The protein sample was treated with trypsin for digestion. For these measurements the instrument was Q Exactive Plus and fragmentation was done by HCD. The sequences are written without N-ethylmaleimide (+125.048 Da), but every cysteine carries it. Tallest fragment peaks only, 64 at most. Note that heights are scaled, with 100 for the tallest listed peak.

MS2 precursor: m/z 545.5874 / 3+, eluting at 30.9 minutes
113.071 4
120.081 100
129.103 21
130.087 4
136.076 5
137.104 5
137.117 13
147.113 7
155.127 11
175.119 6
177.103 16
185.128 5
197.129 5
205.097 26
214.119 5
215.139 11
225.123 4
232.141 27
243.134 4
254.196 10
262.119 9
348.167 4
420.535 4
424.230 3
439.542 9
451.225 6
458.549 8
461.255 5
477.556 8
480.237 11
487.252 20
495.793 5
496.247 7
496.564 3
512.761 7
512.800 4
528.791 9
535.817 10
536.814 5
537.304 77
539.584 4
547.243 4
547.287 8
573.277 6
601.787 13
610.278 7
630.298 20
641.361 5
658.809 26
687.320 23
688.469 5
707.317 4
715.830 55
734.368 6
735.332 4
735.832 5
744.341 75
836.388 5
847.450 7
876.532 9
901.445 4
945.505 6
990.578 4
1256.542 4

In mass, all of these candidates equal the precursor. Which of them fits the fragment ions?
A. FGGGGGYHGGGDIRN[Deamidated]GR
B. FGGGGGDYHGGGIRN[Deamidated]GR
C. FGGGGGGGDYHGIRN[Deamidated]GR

It's C: FGGGGGGGDYHGIRN[Deamidated]GR. Matching the b and y ions to the spectrum gives 10 for A, 10 for B and 12 for C.

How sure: 0.98
Annotated peaks:
mz,ion
120.081,imm(F)
744.341,y(16)(2+)
715.830,y(15)(2+)
232.141,y(2)
205.097,b(2)
658.809,y(13)(2+)
687.320,y(14)(2+)
487.252,y(8)(2+)
630.298,y(12)(2+)
177.103,a(2)
601.787,y(11)(2+)
262.119,b(3)
477.556,y(15)(3+)
458.549,y(14)(3+)
175.119,y(1)
573.277,y(10)(2+)
136.076,imm(Y)
735.832,y(16)-NH3(2+)
735.332,y(16)-H2O(2+)
539.584,prec-H2O(3+)
707.317,y(15)-NH3(2+)
496.564,y(16)(3+)